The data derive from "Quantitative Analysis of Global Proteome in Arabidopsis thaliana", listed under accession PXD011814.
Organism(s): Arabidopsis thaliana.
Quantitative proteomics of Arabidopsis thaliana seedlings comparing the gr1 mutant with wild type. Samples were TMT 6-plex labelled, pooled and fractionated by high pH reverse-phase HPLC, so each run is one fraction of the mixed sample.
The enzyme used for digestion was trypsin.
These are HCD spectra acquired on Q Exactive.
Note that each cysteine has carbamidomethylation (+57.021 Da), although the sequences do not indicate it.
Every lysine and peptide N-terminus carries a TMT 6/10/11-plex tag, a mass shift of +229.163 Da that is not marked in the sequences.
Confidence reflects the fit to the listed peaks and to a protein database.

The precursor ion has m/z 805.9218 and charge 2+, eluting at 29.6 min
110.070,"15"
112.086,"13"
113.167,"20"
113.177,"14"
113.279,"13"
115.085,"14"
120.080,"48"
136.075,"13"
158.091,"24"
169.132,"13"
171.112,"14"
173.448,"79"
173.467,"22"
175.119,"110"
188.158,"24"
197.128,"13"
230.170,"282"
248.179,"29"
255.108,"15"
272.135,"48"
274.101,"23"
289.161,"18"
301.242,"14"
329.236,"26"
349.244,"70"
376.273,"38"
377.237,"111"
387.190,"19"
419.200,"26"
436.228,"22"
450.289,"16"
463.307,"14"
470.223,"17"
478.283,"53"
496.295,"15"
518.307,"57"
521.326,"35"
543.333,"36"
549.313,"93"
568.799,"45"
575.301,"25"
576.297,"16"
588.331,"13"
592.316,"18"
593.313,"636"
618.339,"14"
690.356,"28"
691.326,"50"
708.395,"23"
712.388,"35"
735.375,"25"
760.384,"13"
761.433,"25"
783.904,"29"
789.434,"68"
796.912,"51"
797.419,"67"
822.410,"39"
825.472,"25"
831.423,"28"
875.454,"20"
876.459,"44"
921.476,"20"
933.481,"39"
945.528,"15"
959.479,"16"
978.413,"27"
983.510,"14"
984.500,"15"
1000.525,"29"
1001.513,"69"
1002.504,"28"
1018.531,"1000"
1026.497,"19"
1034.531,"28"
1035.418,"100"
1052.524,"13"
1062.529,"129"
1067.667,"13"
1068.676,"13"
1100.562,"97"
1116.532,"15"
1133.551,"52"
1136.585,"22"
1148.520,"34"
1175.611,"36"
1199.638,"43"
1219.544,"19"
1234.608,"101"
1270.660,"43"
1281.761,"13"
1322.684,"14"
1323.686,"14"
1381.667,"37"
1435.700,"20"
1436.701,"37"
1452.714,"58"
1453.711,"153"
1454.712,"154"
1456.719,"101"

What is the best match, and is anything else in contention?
{"FTDPVSGELFNR": "confident, 99%"}

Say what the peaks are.
* 175.119 = y(1)
* 289.161 = y(2)
* 436.228 = y(3)
* 549.313 = y(4)
* 735.375 = y(6)
* 822.410 = y(7)
* 921.476 = y(8)
* 1018.531 = y(9)
* 1133.551 = y(10)
* 1234.608 = y(11)
* 377.237 = b(1)
* 478.283 = b(2)
* 593.313 = b(3)
* 690.356 = b(4)
* 789.434 = b(5)
* 876.459 = b(6)
* 933.481 = b(7)
* 1062.529 = b(8)
* 1175.611 = b(9)
* 1322.684 = b(10)
* 1436.701 = b(11)
* 158.091 = y(1)-NH3
* 272.135 = y(2)-NH3
* 419.200 = y(3)-NH3
* 1000.525 = y(9)-H2O
* 1001.513 = y(9)-NH3
* 1116.532 = y(10)-NH3
* 575.301 = b(3)-H2O
* 349.244 = a(1)
* 450.289 = a(2)
* 761.433 = a(5)
* 1034.531 = a(8)
* 796.912 = precursor-H2O 2+
* 797.419 = precursor-NH3 2+
* 169.132 = internal-PV-CO
* 197.128 = internal-PV
* 274.101 = internal-SGE
* 470.223 = internal-PVSGE
* 112.086 = imm R-NH3
* 120.080 = imm F
* 230.170 = cleaved tag
* 1323.686 = b(10) isotope

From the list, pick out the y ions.
y1, y2, y3, y4, y6, y7, y8, y9, y10 and y11.

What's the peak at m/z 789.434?
The ion at m/z 789.434 is b(5), corresponding to the first 5 residues (FTDPV), charge 1+.